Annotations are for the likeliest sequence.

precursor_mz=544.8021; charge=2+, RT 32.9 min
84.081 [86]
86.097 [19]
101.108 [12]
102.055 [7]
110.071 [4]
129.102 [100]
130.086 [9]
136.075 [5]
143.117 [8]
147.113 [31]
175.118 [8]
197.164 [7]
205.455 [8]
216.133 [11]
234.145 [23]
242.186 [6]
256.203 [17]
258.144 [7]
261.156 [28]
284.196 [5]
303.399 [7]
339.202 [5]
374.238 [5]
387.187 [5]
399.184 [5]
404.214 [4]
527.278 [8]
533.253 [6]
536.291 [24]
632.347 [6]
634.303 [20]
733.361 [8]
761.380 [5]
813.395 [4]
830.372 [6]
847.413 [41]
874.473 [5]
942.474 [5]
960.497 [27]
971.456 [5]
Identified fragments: 84.081 Imm-K-NH3 | 86.097 Imm-L/I | 101.108 a(1) | 102.055 Imm-E | 129.102 y(1)-H2O | 130.086 y(1)-NH3 | 147.113 y(1) | 242.186 b(2) | 258.144 y(2)-H2O | 339.202 b(3)-NH3 | 387.187 y(3)-NH3 | 404.214 y(3) | 533.253 y(4) | 536.291 precursor-NH3++ | 634.303 y(5) | 733.361 y(6) | 847.413 y(7) | 942.474 b(8) | 960.497 y(8)
Candidate: KLNVTEQEK [confident, 99%]
Error: +2.1 ppm | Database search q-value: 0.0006 | Source protein: Alpha-enolase (ENO1, P06733) | Protein positions: 81-89 | Species: Homo sapiens | Observed mass: 1087.590 Da

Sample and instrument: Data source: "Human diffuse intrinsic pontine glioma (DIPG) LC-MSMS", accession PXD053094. Species of origin: Homo sapiens. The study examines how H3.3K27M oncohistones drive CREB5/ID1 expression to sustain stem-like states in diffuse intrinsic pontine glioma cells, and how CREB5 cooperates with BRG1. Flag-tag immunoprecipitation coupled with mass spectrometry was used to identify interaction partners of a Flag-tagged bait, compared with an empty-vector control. Whole-cell lysates of DIPG cells immunoprecipitated with anti-Flag affinity gel, eluates run on SDS-PAGE, Coomassie-stained bands excised, in-gel digested and analysed by LC-MS/MS on a Q Exactive HF; database search against human UniProt at 1% FDR. Recorded for this sample: material: anti-Flag immunoprecipitate from whole-cell lysate; extract: Flag affinity pull-down, SDS-PAGE gel bands. Digestion of the proteins employed trypsin. Run on Q Exactive HF, fragmented with HCD.